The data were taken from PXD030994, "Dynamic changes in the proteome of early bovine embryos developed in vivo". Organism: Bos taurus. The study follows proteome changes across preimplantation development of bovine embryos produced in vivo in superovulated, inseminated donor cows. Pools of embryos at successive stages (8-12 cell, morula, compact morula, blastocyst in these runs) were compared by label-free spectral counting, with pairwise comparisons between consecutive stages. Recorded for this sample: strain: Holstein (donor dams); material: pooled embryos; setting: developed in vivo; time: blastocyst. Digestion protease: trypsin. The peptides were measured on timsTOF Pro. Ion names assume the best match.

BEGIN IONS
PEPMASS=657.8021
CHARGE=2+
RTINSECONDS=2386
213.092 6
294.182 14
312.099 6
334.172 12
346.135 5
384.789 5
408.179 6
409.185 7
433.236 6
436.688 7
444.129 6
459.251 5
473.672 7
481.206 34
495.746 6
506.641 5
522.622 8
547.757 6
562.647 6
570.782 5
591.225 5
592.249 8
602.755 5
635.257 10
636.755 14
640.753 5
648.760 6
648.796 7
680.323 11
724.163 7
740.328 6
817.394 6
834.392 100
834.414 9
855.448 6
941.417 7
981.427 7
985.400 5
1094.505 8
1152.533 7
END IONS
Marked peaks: 294.182 is y2 | 334.172 is b3 | 409.185 is y8-NH3++ | 481.206 is b4 | 547.757 is y10++ | 648.796 is precursor-H2O++ | 680.323 is y6 | 834.392 is y8 | 981.427 is y9 | 1094.505 is y10
Interpretation: YGLM[Oxidation]PGPSSDFK
Confidence: high, 90%
Could also be: nothing close
Theoretical neutral mass: 1313.5962 Da
Precursor mass error: -5.0 ppm
Share of listed intensity explained: 52%
Bond coverage: 5 of 11
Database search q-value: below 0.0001
From protein: Zinc finger and BTB domain containing 10 (ZBTB10, F1MZB7)
Organism: Bos taurus